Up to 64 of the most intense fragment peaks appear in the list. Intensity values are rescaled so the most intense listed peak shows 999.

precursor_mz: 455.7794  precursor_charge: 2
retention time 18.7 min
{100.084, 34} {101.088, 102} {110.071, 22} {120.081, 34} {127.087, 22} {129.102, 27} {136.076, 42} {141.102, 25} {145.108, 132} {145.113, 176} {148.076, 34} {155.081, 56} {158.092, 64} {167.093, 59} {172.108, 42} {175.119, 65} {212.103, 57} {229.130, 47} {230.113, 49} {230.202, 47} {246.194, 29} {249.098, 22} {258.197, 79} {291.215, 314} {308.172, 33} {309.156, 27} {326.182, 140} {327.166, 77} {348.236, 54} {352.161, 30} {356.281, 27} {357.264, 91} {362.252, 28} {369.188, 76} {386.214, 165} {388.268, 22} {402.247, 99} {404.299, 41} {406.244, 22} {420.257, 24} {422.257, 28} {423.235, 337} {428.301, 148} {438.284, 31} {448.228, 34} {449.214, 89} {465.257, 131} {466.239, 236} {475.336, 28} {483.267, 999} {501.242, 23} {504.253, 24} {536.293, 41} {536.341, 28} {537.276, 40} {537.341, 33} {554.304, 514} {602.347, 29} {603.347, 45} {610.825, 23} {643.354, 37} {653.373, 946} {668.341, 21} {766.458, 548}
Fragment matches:
175.119: y1
386.214: y4
483.267: y5
554.304: y6
653.373: y7
258.197: b1
357.264: b2
428.301: b3
158.092: y1-NH3
369.188: y4-NH3
466.239: y5-NH3
537.276: y6-NH3
127.087: internal PG-CO
155.081: internal PG
212.103: internal PGG
309.156: internal PPGG
145.108: whole tag
Proposed sequence: [iTRAQ4plex]-IVAPPGGR
Confidence in the match: 0.98
Mods: an iTRAQ 4-plex tag on the N-terminus | Elemental formula: C38[13C]3H71N12[15N]O10 | Share of listed intensity explained: 54% | Bonds covered: 5 of 7 | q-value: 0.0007 | Order taken from the database: P5-G7

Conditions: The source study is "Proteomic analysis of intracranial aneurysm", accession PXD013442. Species: Homo sapiens. Recorded for this sample: material: brain vessel tissue; groups in itraq mix: control and three intracranial aneurysm subgroups (pooled). Cleaved with trypsin. Instrument and fragmentation method: LTQ Orbitrap, HCD.